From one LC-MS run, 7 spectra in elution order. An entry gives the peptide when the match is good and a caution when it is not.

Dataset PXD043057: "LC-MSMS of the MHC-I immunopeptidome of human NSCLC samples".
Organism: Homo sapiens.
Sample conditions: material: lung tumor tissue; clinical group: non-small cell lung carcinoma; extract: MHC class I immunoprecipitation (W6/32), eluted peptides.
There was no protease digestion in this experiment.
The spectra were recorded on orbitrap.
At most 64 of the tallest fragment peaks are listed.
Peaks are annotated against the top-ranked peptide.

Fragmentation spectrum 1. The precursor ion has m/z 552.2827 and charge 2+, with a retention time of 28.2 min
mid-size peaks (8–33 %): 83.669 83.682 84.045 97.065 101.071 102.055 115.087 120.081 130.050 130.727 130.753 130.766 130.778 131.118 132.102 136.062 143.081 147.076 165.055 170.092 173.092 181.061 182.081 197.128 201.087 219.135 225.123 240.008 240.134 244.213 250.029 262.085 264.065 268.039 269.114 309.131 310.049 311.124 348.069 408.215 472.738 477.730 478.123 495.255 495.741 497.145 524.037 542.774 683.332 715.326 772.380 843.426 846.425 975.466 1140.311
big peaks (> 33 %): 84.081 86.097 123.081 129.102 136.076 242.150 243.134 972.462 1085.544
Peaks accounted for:
  84.045 immonium E-H2O
  84.081 immonium K-NH3
  86.097 immonium L/I
  102.055 immonium E
  132.102 y1+
  240.134 b2-H2O+
  243.134 y2-H2O+
  477.730 b9-H2O++
  683.332 b6-H2O+
  772.380 b7+
  843.426 b8+
  846.425 y8+
  972.462 b9+
  975.466 y9+
Proposed sequence: KEDEKAAAEI (80%); else KEQEEKAEI (20%)
More than one sequence is compatible with the scan.

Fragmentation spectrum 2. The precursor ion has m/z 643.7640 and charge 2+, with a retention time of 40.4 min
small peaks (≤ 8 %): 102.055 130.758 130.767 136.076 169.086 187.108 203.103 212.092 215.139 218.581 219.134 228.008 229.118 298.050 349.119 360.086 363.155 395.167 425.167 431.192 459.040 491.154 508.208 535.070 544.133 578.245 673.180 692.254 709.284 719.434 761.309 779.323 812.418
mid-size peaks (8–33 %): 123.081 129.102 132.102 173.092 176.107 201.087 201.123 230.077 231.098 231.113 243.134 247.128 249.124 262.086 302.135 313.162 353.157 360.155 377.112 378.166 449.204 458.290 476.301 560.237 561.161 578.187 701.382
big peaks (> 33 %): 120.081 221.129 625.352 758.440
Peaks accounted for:
  102.055 immonium E
  120.081 immonium F
  132.102 y1+
  221.129 a2+
  229.118 y2-H2O+
  231.113 b2-H2O+
  247.128 y2+
  249.124 b2+
  302.135 internal-TEA
  349.119 internal-SNM(ox)
  360.155 b3-H2O+
  377.112 internal-M(ox)ND
  378.166 b3+
  431.192 b4-H2O+
  449.204 b4+
  491.154 internal-NM(ox)ND
  508.208 y4+
  560.237 b5-H2O+
  578.245 b5+
  692.254 y6-NH3+
  709.284 y6+
  761.309 b7-H2O+
  779.323 b7+
Proposed sequence: FTEAESNM(ox)NDL (99%)
Matched intensity: 37% | Cleavages seen: 7 of 10

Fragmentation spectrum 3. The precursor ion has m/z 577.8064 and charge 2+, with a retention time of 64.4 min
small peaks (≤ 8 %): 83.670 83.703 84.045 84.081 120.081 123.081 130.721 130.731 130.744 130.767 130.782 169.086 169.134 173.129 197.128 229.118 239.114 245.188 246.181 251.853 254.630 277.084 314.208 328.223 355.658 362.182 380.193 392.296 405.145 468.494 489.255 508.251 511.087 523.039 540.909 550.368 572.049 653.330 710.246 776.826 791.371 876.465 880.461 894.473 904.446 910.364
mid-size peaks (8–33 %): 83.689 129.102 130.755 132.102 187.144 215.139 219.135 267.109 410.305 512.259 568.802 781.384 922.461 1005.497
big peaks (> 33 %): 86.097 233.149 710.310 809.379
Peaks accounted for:
  84.045 immonium E-H2O
  86.097 immonium L/I
  132.102 y1+
  215.139 y2-H2O+
  233.149 y2+
  239.114 a2+
  267.109 b2+
  314.208 internal-VLT
  328.223 y3-H2O+
  355.658 b6++
  362.182 b3-H2O+
  380.193 b3+
  508.251 b4+
  512.259 b9++
  568.802 precursor-H2O++
  710.310 b6+
  781.384 a7+
  791.371 b7-H2O+
  809.379 b7+
  894.473 a8+
  904.446 b8-H2O+
  922.461 b8+
  1005.497 b9-H2O+
Proposed sequence: HEIQSDVLTI (99%)
Matched intensity: 70% | Cleavages seen: 7 of 9

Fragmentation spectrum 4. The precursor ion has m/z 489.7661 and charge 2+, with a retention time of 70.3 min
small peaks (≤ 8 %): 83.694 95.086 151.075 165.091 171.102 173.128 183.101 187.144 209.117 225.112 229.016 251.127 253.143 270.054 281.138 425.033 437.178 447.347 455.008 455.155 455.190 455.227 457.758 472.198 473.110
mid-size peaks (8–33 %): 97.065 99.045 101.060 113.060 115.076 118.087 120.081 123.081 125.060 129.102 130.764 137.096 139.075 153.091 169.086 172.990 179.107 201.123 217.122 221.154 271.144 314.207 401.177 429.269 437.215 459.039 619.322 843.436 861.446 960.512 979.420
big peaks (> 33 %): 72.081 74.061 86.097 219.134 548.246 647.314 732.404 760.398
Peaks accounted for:
  72.081 immonium V
  74.061 immonium T
  86.097 immonium L/I
  118.087 y1+
  120.081 immonium F
  201.123 y2-H2O+
  219.134 y2+
  314.207 y3-H2O+
  401.177 b3+
  548.246 b4+
  619.322 a5+
  647.314 b5+
  732.404 a6+
  760.398 b6+
  843.436 b7-H2O+
  861.446 b7+
Proposed sequence: REDFVLTV (99%)
Matched intensity: 56% | Cleavages seen: 5 of 7

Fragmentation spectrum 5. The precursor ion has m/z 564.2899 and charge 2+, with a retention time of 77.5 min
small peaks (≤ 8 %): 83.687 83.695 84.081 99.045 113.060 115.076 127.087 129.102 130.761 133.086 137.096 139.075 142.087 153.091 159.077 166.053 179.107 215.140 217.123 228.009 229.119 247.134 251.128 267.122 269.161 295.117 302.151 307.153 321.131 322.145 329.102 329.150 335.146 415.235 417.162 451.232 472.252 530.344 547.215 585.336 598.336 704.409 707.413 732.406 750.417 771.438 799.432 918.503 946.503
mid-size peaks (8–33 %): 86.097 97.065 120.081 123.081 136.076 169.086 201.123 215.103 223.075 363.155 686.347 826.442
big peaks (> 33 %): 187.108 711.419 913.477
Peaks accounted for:
  86.097 immonium L/I
  120.081 immonium F
  136.076 immonium Y
  187.108 a2+
  201.123 internal-DL-CO
  215.103 b2+
  229.119 internal-DL
  329.150 y2+
  417.162 b4+
  472.252 internal-SDLR
  530.344 internal-LRIF
  598.336 y4+
  686.347 b6+
  711.419 y5+
  771.438 a7+
  799.432 b7+
  826.442 y6+
  913.477 y7+
  918.503 a8+
  946.503 b8+
Proposed sequence: DVSDLRIFY (99%)
Matched intensity: 66% | Cleavages seen: 7 of 8

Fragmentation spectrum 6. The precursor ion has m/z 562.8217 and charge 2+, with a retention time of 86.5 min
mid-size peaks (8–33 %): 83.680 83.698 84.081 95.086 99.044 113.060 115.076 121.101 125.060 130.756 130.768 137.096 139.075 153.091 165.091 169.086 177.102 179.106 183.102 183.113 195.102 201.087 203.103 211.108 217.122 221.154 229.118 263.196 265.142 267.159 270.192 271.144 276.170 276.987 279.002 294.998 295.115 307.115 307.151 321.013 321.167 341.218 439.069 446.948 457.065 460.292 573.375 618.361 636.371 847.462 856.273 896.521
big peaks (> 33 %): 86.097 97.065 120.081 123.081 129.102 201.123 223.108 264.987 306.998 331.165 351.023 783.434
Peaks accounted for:
  84.081 immonium K-NH3
  86.097 immonium L/I
  120.081 immonium F
  201.123 a2+
  211.108 b2-H2O+
  223.108 y2+
  229.118 b2+
  460.292 internal-IFKA
  618.361 y6-H2O+
  636.371 y6+
  783.434 y7+
  896.521 y8+
Proposed sequence: EVIFKALTGF (90%)
Matched intensity: 33% | Cleavages seen: 4 of 9

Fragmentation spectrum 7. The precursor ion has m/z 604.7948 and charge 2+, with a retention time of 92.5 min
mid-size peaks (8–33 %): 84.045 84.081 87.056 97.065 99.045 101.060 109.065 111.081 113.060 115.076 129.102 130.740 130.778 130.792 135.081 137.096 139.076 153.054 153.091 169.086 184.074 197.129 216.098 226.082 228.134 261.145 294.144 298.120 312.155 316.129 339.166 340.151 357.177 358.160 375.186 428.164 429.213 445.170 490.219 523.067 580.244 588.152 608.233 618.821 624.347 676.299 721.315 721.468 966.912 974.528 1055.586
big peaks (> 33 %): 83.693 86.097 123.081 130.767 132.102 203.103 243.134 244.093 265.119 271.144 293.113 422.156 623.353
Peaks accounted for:
  84.045 immonium E-H2O
  86.097 immonium L/I
  87.056 immonium N
  132.102 y1+
  243.134 y2-H2O+
  261.145 y2+
  265.119 a2+
  293.113 b2+
  357.177 y3-H2O+
  358.160 y3-NH3+
  375.186 y3+
  422.156 b3+
  429.213 internal-EWL
  445.170 internal-EEW
  580.244 a4+
  608.233 b4+
  721.315 b5+
Proposed sequence: YEEWLLNEI (99%)
Matched intensity: 34% | Cleavages seen: 7 of 8